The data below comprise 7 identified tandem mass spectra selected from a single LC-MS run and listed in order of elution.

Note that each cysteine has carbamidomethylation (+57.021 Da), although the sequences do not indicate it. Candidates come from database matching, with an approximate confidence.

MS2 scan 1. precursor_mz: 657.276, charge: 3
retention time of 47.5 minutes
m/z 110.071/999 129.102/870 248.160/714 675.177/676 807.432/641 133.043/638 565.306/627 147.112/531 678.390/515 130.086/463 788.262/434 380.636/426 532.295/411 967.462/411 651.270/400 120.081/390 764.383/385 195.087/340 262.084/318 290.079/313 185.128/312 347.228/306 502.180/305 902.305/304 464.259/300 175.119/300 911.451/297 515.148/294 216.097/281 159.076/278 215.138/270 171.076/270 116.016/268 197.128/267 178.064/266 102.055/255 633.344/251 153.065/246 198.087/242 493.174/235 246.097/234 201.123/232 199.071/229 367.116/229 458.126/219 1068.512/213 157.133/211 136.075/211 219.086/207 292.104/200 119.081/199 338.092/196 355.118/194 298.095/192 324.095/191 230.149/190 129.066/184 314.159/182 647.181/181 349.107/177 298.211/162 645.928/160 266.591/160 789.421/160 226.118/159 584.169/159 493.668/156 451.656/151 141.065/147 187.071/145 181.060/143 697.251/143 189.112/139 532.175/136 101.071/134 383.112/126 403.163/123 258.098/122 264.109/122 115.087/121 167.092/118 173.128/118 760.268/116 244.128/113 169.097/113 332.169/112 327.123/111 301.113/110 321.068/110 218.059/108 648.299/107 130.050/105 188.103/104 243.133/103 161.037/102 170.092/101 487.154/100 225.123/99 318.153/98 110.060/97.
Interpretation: CCHGCINTCELTN[+0.9840]VTK with an M+2 precursor
Conf.: high, 90%
From protein: Carboxypeptidase (bma-ctsa-1.1, A0A0J9XPA0)
Precursor neutral mass: 1968.806 Da (M+2 peak)
Annotated peaks:
imm H: 110.071
y_1-H2O: 129.102
y_2: 248.160
b_5: 675.177
a_1: 133.043
y_1: 147.112
y_1-NH3: 130.086
b_6: 788.262
y_3: 347.228
b_8++: 502.180
b_7: 902.305
b_4: 515.148
imm E: 102.055
b_8-H2O++: 493.174
b_3: 458.126
b_5++: 338.092
int. CHG: 355.118
y_2-H2O: 230.149
a_5: 647.181
b_8-NH3++: 493.668
b_7++: 451.656
int. CEL: 403.163
a_6: 760.268
b_2: 321.068
a_4: 487.154

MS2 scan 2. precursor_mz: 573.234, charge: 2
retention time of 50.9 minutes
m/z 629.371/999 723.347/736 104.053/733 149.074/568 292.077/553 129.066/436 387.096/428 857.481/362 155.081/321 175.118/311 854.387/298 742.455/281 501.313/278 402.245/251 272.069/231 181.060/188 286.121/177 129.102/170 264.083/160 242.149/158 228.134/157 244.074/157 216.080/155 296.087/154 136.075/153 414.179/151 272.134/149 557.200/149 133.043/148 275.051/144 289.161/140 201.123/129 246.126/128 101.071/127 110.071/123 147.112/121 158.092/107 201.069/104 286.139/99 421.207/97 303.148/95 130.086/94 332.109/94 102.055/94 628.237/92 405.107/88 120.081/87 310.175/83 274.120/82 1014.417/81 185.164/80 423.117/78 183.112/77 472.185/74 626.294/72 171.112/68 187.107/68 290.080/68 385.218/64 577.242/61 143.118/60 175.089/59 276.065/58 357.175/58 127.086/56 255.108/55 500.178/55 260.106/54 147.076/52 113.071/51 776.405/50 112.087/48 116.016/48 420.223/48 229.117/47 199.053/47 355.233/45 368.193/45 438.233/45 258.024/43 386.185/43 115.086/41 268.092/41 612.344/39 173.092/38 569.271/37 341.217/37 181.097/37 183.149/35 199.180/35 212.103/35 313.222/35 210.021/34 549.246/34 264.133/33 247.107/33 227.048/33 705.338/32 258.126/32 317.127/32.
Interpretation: MCMPGMQYK
Conf.: very high, 99%
From protein: Fructose-bisphosphate aldolase (bma-aldo-1, A0A0H5S7G0)
Precursor neutral mass: 1144.453 Da
Annotated peaks:
y_6: 723.347
imm M: 104.053
b_2: 292.077
y_7: 854.387
int. MPG: 286.121
y_1-H2O: 129.102
a_2: 264.083
imm Y: 136.075
int. PGMQ: 414.179
imm C(cam): 133.043
imm Q: 101.071
y_1: 147.112
y_3-NH3: 421.207
y_1-NH3: 130.086
b_3-H2O: 405.107
y_2: 310.175
y_8: 1014.417
b_3: 423.117
y_5: 626.294
int. PGMQY: 577.242
y_3-H2O: 420.223
y_3: 438.233
y_4: 569.271
int. GMQ: 317.127

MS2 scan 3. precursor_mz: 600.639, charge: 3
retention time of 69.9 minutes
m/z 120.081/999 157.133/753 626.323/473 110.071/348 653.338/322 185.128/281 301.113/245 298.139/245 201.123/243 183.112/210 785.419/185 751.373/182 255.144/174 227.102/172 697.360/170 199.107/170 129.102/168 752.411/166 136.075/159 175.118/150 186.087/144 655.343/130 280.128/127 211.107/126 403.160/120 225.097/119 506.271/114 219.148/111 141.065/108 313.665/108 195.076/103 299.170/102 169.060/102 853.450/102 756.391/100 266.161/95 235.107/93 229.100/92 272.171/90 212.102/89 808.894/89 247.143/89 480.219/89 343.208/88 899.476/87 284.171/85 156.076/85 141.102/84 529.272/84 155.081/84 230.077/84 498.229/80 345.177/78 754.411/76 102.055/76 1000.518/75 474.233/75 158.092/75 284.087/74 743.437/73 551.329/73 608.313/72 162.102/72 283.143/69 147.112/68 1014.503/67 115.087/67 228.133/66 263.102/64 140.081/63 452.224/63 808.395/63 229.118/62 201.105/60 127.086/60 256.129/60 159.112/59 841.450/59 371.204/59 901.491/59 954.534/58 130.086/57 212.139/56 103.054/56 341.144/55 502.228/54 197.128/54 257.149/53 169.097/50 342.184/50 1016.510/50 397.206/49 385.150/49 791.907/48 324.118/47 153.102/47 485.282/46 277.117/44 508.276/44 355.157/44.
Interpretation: AINPEAGFFGVAPGTSHK
Conf.: very high, 99%
From protein: Phosphoenolpyruvate carboxykinase [GTP] (bma-pck-1, A0A0J9XT10)
Precursor neutral mass: 1798.895 Da
Annotated peaks:
imm F: 120.081
a_2: 157.133
y_6: 626.323
imm H: 110.071
b_2: 185.128
int. PEA: 298.139
y_15++: 751.373
y_7: 697.360
y_1-H2O: 129.102
int. PEA-H2O: 280.128
y_6++: 313.665
b_3: 299.170
y_9: 853.450
y_2-H2O: 266.161
y_16++ M+1: 808.894
int. PGTSH: 480.219
y_2: 284.171
y_5: 529.272
imm E: 102.055
y_10: 1000.518
y_6-H2O: 608.313
y_1: 147.112
int. GVA: 228.133
y_16++: 808.395
int. PGT: 256.129
y_3: 371.204
y_1-NH3: 130.086
int. NPE: 341.144
int. PEAGF: 502.228
int. PEAG: 355.157

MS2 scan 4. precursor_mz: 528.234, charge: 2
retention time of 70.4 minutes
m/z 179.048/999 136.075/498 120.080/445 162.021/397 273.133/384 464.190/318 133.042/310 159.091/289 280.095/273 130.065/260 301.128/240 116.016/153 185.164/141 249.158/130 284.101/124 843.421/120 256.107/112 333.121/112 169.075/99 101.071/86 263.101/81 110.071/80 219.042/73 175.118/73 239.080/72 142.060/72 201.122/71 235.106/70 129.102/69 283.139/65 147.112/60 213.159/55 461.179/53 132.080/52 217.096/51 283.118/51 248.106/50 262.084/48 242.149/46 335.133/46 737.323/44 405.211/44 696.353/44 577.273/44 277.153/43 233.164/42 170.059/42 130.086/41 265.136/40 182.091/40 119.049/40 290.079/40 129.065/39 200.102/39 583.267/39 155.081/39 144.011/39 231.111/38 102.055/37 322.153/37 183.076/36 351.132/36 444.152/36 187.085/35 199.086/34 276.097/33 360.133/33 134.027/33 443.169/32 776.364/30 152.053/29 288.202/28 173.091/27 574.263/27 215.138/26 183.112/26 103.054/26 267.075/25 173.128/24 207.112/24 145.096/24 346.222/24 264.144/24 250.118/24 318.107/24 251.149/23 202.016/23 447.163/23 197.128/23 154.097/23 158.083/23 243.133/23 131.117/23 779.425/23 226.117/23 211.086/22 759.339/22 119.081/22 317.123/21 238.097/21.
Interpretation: NWYIQATC
Conf.: very high, 99%
Precursor neutral mass: 1054.453 Da
Annotated peaks:
y_1: 179.048
imm Y: 136.075
a_2: 273.133
b_3: 464.190
imm C(cam): 133.042
imm W: 159.091
y_2: 280.095
b_2: 301.128
int. YI-CO: 249.158
b_2-NH3: 284.101
y_3-H2O: 333.121
imm Q: 101.071
y_4-H2O: 461.179
b_2-H2O: 283.118
y_2-H2O: 262.084
int. IQ: 242.149
y_6-H2O: 737.323
int. YIQ: 405.211
b_4: 577.273
int. YI: 277.153
int. QA: 200.102
int. AT-H2O: 155.081
y_3: 351.132
b_6: 776.364
int. AT: 173.091
y_5-H2O: 574.263
int. AT-CO: 145.096
b_3-NH3: 447.163
b_6-NH3: 759.339

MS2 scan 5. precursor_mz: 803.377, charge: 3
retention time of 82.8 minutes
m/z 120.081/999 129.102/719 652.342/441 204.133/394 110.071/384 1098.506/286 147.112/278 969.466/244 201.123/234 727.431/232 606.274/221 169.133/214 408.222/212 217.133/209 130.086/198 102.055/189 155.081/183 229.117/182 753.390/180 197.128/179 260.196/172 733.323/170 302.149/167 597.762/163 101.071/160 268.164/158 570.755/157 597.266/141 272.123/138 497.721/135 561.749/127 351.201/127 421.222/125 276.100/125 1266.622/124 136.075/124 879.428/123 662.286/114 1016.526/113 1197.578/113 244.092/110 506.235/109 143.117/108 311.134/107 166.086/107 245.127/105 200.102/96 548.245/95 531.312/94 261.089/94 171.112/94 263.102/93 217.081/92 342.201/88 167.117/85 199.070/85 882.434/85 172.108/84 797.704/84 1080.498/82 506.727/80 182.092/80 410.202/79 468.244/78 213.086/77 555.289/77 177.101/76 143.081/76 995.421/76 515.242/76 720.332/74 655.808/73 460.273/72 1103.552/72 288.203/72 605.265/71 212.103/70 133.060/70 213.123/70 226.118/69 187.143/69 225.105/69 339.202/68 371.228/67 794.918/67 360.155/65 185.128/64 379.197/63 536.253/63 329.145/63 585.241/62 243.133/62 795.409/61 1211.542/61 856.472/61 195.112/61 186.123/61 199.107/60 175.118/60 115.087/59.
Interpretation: QAEVHGGAFDQAVESETPFGFGK
Conf.: very high, 99%
From protein: BMA-RME-1, isoform b (Bma-rme-1, A0A1I9G8A8)
Precursor neutral mass: 2407.109 Da
Annotated peaks:
imm F: 120.081
y_1-H2O: 129.102
y_6: 652.342
y_2: 204.133
imm H: 110.071
y_10: 1098.506
y_1: 147.112
y_9: 969.466
int. EV-CO: 201.123
b_12++: 606.274
y_4: 408.222
int. PF-CO: 217.133
y_1-NH3: 130.086
imm E: 102.055
int. EV: 229.117
y_7: 753.390
b_8-NH3: 733.323
int. PFG: 302.149
b_12-NH3++: 597.762
a_1: 101.071
b_11++: 570.755
b_12-H2O++: 597.266
b_10-H2O++: 497.721
b_11-H2O++: 561.749
y_3: 351.201
b_7-NH3: 662.286
y_11: 1197.578
int. DQ: 244.092
int. PFGFG: 506.235
int. AV-CO: 143.117
b_3-H2O: 311.134
int. PF: 245.127
b_2: 200.102
b_5-NH3: 548.245
int. AV: 171.112
int. FD: 263.102
int. ES: 217.081
int. ES-H2O: 199.070
y_8: 882.434
a_2: 172.108
p-NH3+++: 797.704
y_10-H2O: 1080.498
b_10++: 506.727
b_2-H2O: 182.092
b_4-H2O: 410.202
y_5: 555.289
b_10-NH3: 995.421
b_14++: 720.332
b_13++: 655.808
b_6-NH3: 605.265
b_3: 329.145
b_12: 1211.542
y_2-H2O: 186.123
int. TP: 199.107

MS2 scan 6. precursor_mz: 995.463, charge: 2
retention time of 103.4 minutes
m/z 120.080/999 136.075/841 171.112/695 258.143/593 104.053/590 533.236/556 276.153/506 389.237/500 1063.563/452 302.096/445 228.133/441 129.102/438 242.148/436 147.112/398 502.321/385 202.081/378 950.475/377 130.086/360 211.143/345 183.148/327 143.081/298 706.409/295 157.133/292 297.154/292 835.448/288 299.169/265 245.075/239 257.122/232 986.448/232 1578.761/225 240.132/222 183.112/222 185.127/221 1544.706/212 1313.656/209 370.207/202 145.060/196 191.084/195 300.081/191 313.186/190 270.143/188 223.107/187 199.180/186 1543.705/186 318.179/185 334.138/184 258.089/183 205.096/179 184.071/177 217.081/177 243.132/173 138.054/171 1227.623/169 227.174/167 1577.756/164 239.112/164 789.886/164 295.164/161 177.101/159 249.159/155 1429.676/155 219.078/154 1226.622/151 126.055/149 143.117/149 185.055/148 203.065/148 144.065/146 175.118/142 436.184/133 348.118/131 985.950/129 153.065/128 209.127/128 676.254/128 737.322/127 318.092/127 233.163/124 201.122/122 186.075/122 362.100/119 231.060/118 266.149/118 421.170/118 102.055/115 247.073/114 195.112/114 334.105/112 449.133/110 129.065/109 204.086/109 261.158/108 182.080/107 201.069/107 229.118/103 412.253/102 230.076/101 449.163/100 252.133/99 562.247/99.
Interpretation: LGGSMDDSYLDEGFLLEK with an M+1 precursor
Conf.: very high, 99%
From protein: T-complex protein 1 subunit beta (bma-cct-2, A0A0K0IYP3)
Precursor neutral mass: 1988.911 Da (M+1 peak)
Annotated peaks:
imm F: 120.080
imm Y: 136.075
b_2: 171.112
y_2-H2O: 258.143
imm M: 104.053
y_2: 276.153
y_3: 389.237
y_9: 1063.563
int. DEG: 302.096
b_3: 228.133
y_1-H2O: 129.102
y_1: 147.112
y_4: 502.321
int. GGS: 202.081
y_8: 950.475
y_1-NH3: 130.086
y_6: 706.409
b_4-H2O: 297.154
y_7: 835.448
p-NH3++: 986.448
y_13 M+1: 1544.706
y_11: 1313.656
int. DDS-H2O: 300.081
y_13: 1543.705
int. GFL: 318.179
int. EGF: 334.138
int. GGS-H2O: 184.071
y_10 M+1: 1227.623
y_10: 1226.622
a_2: 143.117
p-H2O++: 985.950
b_7: 676.254
int. DDS: 318.092
int. MDD: 362.100
imm E: 102.055
int. SMD: 334.105
int. SMDD: 449.133
int. DEGF: 449.163

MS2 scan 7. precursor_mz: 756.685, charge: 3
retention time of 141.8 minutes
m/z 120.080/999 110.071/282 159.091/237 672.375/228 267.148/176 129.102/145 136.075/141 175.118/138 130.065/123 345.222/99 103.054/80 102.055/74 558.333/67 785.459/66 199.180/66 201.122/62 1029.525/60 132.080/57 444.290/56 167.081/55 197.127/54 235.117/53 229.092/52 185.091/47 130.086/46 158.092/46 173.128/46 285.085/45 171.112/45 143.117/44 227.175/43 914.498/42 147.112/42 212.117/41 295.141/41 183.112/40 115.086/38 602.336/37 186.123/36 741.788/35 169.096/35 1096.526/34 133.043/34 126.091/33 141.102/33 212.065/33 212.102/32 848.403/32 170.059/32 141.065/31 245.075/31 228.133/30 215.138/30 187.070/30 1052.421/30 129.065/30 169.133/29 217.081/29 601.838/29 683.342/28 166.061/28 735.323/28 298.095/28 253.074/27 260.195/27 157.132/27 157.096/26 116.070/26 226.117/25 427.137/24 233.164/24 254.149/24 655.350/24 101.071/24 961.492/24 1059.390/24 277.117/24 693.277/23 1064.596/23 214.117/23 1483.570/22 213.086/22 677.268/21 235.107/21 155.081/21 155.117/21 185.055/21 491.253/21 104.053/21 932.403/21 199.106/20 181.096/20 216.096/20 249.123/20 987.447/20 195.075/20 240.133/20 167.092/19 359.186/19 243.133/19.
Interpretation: FFECHPSFWDEINNVGLR with an M+1 precursor
Conf.: very high, 99%
From protein: Bm14824, isoform a (Bm14824, A0A0K0J1U2)
Precursor neutral mass: 2267.033 Da (M+1 peak)
Annotated peaks:
imm F: 120.080
imm H: 110.071
imm W: 159.091
y_6: 672.375
a_2: 267.148
int. VG-CO: 129.102
y_1: 175.118
y_3: 345.222
imm E: 102.055
y_5: 558.333
y_7: 785.459
y_9: 1029.525
y_4: 444.290
int. PS-H2O: 167.081
int. HP: 235.117
int. NN: 229.092
int. PS: 185.091
y_1-NH3: 158.092
int. GL: 171.112
int. GL-CO: 143.117
y_8: 914.498
b_2: 295.141
int. NV-CO: 186.123
b_11++: 741.788
imm C(cam): 133.043
int. DE: 245.075
int. IN: 228.133
int. EI-CO: 215.138
b_8: 1052.421
int. DE-CO: 217.081
int. CH: 298.095
int. VG: 157.096
int. ECH: 427.137
y_6-NH3: 655.350
int. FE: 277.117
int. NV: 214.117
b_10++: 677.268
int. SF: 235.107
int. FE-CO: 249.123
int. EI: 243.133

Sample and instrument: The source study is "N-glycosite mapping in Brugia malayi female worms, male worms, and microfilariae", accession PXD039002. The sample was obtained from Brugia malayi. The study maps N-linked glycosylation sites across the proteome of the filarial parasite Brugia malayi at three host stages: adult female worms, adult male worms and microfilariae. Tryptic peptides were deglycosylated with PNGase F in 18O water, either without enrichment (total) or after Fbs1-GYR enrichment of N-glycopeptides. Each stage sample was a pooled lysate analysed in technical triplicate. Recorded for this sample: material: microfilariae; time: microfilariae; treatment: PNGase F deglycosylation in 18O water; extract: total tryptic peptides (no enrichment). The digestion used trypsin. Precursors were fragmented using HCD; instrument: Q Exactive.